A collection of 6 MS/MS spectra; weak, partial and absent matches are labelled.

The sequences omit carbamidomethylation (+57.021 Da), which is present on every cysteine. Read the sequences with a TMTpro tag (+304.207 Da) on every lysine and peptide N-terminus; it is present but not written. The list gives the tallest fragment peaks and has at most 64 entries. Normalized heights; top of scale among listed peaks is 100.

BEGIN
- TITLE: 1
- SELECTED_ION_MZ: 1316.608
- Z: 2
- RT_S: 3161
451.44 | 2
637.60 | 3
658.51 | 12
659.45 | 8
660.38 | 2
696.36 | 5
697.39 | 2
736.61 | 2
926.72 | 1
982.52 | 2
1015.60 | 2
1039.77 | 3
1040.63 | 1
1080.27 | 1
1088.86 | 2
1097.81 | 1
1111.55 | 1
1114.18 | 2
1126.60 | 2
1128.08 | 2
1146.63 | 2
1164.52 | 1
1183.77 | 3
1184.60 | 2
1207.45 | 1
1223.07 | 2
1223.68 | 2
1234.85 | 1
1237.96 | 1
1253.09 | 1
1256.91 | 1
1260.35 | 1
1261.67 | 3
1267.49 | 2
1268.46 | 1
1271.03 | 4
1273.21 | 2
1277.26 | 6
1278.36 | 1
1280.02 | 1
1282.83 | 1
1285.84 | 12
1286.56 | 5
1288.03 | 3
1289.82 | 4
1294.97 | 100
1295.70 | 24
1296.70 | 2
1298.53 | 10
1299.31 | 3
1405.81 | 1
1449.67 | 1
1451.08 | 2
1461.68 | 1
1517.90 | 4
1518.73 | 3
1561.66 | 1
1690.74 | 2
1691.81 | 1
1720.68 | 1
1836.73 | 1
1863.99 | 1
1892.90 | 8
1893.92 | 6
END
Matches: none found
Observed mass: 2631.201 Da

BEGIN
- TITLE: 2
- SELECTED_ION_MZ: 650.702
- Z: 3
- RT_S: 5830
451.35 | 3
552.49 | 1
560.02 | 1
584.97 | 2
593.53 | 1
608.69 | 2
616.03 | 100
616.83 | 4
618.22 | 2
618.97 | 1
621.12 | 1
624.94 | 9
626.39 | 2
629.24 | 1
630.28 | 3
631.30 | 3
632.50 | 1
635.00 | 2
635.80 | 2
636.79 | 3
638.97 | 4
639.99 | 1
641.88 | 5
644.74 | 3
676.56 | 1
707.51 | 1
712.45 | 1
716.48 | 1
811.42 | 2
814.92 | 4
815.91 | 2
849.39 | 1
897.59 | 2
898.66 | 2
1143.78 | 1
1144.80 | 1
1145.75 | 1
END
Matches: not identified
Observed mass: 1949.084 Da

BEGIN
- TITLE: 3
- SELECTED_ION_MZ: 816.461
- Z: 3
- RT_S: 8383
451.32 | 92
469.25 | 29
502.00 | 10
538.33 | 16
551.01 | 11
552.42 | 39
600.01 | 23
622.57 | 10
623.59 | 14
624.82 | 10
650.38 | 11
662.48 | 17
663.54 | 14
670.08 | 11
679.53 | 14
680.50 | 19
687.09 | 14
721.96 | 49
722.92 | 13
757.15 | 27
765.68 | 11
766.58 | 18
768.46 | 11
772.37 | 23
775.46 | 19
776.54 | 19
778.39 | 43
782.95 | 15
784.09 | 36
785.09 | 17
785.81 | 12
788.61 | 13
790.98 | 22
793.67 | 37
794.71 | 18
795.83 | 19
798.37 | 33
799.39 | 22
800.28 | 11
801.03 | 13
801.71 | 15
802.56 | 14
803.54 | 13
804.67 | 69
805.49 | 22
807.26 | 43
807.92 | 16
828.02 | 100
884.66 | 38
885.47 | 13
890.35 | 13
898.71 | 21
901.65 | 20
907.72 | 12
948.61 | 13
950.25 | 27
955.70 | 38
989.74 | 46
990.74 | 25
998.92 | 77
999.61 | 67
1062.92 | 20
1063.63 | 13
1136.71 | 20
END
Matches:
1. APPVDDAEVDELVLQTK (fairly confident, 90%)
Elemental formula: C96[13C]14H181N21[15N]4O36; Matched intensity: 36%; Observed mass: 2446.361 Da
Ion assignments: b13++ = 828.02, y1 = 451.32, b16++ = 998.92, b11++ = 721.96, b12++ = 778.39, y2 = 552.42, b14++ = 884.66, y4 = 793.67, b9++ = 600.01, y4-NH3 = 776.54, y3 = 680.50, y4 M+1 = 794.71, y3-H2O = 662.48, b15++ = 948.61

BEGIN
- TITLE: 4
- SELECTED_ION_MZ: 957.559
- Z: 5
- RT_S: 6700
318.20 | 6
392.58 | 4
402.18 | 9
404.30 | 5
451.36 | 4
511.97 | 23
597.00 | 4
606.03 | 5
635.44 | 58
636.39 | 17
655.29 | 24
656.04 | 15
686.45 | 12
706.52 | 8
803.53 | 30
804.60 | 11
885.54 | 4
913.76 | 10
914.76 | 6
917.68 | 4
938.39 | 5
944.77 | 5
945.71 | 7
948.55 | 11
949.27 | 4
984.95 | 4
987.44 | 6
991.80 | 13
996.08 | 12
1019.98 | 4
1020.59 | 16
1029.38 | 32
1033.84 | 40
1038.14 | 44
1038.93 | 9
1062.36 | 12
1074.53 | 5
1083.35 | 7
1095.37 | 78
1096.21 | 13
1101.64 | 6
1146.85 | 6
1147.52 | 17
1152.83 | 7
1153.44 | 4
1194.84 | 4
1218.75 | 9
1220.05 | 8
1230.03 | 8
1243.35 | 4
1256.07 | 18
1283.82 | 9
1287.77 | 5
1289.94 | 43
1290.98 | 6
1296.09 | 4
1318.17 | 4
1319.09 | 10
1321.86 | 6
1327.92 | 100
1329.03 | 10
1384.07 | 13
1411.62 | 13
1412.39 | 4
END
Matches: none found
Observed mass: 4782.759 Da

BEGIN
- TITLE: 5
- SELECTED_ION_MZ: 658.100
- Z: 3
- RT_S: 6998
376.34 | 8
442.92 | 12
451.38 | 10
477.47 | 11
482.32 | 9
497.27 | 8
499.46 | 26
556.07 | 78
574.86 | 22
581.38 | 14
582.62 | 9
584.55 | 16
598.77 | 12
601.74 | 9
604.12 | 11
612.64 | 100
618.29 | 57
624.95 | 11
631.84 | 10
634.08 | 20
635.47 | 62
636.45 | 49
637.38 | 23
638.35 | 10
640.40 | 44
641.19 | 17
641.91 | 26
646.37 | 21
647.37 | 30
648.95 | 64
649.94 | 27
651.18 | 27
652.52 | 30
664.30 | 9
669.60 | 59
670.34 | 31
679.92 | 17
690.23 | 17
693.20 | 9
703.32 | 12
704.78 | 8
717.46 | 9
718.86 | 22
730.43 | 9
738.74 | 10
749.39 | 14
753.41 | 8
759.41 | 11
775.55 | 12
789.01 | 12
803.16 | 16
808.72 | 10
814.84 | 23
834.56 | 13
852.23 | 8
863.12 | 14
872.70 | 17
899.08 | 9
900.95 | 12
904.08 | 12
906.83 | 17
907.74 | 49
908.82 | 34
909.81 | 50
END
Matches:
1. KFLILNPSK (leaning, 65%)
Observed mass: 1971.278 Da
Ion assignments: b5++ = 612.64, b4++ = 556.07, y3 = 635.47, b6++ = 669.60, y8++ = 618.29, b3++ = 499.46, y4 = 749.39, b2++ = 442.92, y1 = 451.38

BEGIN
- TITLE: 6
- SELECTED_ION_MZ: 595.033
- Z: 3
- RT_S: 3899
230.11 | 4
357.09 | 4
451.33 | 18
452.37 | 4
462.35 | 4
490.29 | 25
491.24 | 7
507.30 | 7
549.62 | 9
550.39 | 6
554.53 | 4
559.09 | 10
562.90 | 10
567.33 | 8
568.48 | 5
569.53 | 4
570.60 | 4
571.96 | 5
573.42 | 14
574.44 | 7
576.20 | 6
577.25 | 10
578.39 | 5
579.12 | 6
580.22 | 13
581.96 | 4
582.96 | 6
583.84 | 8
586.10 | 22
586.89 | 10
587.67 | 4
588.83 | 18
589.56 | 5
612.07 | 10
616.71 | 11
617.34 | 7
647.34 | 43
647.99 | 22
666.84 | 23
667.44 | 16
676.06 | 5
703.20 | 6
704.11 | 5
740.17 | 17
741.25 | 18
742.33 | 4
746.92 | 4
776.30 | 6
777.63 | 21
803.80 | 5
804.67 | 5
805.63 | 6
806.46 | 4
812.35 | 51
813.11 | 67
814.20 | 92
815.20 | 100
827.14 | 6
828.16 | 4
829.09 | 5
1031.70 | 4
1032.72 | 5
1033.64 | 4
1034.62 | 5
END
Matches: unidentified
Observed mass: 1782.077 Da

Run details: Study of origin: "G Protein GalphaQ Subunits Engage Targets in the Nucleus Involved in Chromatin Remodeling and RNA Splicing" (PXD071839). The biological source of the sample is Homo sapiens. Sample details: strain: HEK293A; material: cells; extract: streptavidin pulldown of biotinylated proteins; multiplexed conditions: Galphaq(Q209L)-TurboID, Galphaq(wild type)-TurboID, TurboID-CaaX control. Peptides were generated by digestion with trypsin. Spectra from Orbitrap Fusion, fragmentation method CID. MS2 resolution: low (0.5 m/z tolerance).